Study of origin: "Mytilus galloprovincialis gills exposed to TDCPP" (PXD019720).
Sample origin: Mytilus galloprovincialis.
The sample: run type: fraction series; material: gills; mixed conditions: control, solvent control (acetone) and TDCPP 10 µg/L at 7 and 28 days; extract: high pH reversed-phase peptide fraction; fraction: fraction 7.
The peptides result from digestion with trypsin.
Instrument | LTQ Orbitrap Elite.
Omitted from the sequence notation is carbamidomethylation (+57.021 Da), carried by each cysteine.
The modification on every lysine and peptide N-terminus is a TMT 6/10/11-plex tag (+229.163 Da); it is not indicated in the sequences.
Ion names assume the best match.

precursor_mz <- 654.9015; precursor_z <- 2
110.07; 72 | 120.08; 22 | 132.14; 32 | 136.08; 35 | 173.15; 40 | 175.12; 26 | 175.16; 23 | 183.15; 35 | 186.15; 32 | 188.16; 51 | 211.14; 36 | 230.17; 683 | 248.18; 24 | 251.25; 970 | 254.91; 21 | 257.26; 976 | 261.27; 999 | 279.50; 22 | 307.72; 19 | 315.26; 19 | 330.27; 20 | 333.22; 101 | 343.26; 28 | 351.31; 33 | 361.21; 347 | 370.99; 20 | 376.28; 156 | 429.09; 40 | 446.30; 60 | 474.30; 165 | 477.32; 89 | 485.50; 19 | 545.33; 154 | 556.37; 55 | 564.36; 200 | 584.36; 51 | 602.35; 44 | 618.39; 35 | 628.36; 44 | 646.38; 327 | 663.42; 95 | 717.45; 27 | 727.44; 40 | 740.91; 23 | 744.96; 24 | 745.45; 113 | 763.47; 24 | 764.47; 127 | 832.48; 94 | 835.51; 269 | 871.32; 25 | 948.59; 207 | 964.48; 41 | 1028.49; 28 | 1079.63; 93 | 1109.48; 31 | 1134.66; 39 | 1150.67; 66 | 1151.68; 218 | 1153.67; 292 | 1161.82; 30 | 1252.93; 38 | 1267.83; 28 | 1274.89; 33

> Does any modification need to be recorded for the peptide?
No modification to report.

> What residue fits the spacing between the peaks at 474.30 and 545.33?
Subtraction gives 71.03, which matches the residue mass of alanine (A) (71.04).

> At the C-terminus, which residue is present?
That is lysine (K).

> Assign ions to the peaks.
* 376.28 = y1
* 477.32 = y2
* 564.36 = y3
* 663.42 = y4
* 764.47 = y5
* 835.51 = y6
* 948.59 = y7
* 361.21 = b1
* 474.30 = b2
* 545.33 = b3
* 646.38 = b4
* 745.45 = b5
* 832.48 = b6
* 628.36 = b4-18
* 727.44 = b5-18
* 333.22 = a1
* 446.30 = a2
* 618.39 = a4
* 717.45 = a5
* 230.17 = whole tag

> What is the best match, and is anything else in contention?
MIATVSTK - secure

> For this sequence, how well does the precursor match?
Taking 654.9017 as the calculated m/z, the error equals -0.3 ppm.

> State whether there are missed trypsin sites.
None.

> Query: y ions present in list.
y1, y2, y3, y4, y5, y6 and y7.